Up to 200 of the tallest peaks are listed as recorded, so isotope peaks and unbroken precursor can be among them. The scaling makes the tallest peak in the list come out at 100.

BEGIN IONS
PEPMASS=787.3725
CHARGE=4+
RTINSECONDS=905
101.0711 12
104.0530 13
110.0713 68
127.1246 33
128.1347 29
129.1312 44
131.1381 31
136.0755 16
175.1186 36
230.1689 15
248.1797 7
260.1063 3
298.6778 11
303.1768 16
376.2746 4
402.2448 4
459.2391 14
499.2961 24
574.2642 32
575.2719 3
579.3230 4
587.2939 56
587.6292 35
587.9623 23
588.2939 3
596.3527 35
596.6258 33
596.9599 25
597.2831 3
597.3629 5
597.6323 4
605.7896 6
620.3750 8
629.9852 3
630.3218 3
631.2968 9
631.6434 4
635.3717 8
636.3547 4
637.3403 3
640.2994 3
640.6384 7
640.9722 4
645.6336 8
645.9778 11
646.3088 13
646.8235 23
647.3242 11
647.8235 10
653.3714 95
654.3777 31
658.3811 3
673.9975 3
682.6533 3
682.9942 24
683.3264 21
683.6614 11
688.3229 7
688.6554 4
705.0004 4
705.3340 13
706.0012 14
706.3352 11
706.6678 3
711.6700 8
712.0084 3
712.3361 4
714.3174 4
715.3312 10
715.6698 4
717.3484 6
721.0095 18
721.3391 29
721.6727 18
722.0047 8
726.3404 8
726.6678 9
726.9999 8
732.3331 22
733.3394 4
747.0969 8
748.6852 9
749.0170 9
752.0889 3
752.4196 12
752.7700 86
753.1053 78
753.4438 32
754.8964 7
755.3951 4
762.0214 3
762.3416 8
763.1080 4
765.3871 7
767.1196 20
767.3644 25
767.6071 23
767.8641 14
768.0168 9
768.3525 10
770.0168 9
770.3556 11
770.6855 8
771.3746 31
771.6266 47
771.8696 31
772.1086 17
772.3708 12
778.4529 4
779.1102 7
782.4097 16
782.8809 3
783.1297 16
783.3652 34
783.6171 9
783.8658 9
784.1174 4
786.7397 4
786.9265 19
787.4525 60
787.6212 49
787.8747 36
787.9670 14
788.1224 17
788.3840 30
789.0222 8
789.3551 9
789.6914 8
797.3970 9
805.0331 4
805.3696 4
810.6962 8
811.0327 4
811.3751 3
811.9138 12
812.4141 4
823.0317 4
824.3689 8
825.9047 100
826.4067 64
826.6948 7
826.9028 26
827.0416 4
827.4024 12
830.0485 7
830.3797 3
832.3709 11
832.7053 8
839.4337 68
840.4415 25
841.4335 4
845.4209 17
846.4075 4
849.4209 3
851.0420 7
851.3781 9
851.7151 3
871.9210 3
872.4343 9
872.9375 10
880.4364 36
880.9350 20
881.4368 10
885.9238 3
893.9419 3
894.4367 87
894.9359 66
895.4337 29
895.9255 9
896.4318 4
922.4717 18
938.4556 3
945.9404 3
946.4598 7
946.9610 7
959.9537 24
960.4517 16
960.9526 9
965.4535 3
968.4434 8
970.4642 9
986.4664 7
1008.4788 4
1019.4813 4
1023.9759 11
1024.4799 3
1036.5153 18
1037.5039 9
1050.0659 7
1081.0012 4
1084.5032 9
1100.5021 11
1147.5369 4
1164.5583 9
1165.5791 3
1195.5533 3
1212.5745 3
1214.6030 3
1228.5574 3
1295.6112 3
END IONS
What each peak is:
ion	m/z
b13²⁺	825.9047
y6	653.3714
b14²⁺	894.4367
imm. H	110.0713
y8	839.4337
b14²⁺ isotope	894.9359
b13²⁺ isotope	826.4067
precursor-CH4SO⁴⁺ isotope	771.6266
reporter ion	129.1312
y1	175.1186
y5	596.3527
b14³⁺	596.6258
reporter ion	127.1246
b3	574.2642
precursor-CH4SO⁴⁺	771.3746
reporter ion	131.1381
y6 isotope	654.3777
reporter ion	128.1347
b14²⁺ 2nd isotope	895.4337
b17³⁺ isotope	721.3391
b13²⁺ 2nd isotope	826.9028
b14³⁺ isotope	596.9599
y8 isotope	840.4415
b15²⁺	959.9537
b16³⁺	682.9942
y4	499.2961
b9²⁺	646.8235
b5	732.3331
b16³⁺ isotope	683.3264
b17³⁺	721.0095
y9-CH4SO	922.4717
y10-CH4SO	1036.5153
b17³⁺ 2nd isotope	721.6727
b6	845.4209
imm. Y	136.0755
b15²⁺ isotope	960.4517
y2	303.1768
y7	782.4097
whole tag	230.1689
b2	459.2391
imm. M	104.0530
b13²⁺ 3rd isotope	827.4024
imm. Q	101.0711
y10	1100.5021
y5²⁺	298.6778
b16³⁺ 2nd isotope	683.6614
b9²⁺ isotope	647.3242
b16²⁺	1023.9759
b18³⁺ isotope	770.3556
y20³⁺ isotope	768.3525
b9²⁺ 2nd isotope	647.8235
b21³⁺ isotope	851.3781
b15²⁺ 2nd isotope	960.9526
y20³⁺	768.0168
b19³⁺ isotope	789.3551
b18³⁺	770.0168
b12²⁺	797.3970
b19³⁺ 2nd isotope	789.6914
b18³⁺ 2nd isotope	770.6855
b17³⁺ 3rd isotope	722.0047
b19³⁺	789.0222
y7-NH3	765.3871
y9	986.4664
b15³⁺ isotope	640.6384
b21³⁺	851.0420
y11-H2O²⁺	605.7896
b5-H2O	714.3174
b5 isotope	733.3394
b17²⁺	1081.0012
b15³⁺ 2nd isotope	640.9722
b7	1008.4788
y5-NH3	579.3230
y3	402.2448
b15³⁺	640.2994
b14-NH3²⁺	885.9238
y12-CH4SO	1295.6112
b3 isotope	575.2719
b21³⁺ 2nd isotope	851.7151
int(MQ)	260.1063
b16²⁺ isotope	1024.4799
y11	1228.5574
Best hit: (+229.16)-NDDGTIYQRPFGGHMQNM(+15.99)GEGPPVQR
Certainty: almost certain, 99%
Chemical formula: C130[13C]4H205N40[15N]O43S2; Calculated mass: 3145.4661 Da; Bonds covered: 20 of 25; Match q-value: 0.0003; Protein: Succinate dehydrogenase flavoprotein subunit (sdhA, A0A222EU96); Protein positions: 122-147; Species: Qipengyuania flava; Neutral mass: 3145.461 Da; Order taken from the database: N1-D2, G4-T5, Q8-R9, P10-G12

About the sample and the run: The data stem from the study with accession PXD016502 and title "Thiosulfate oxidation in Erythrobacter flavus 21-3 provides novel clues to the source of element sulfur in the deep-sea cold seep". The origin of the sample is Qipengyuania flava. Sample details: strain: 21-3; genome: CP032228; material: cells; genotype: wild type; medium: 2216E marine broth in artificial seawater. Enzyme used for proteolysis: trypsin. MS instrument: Q Exactive Plus | fragmentation: HCD.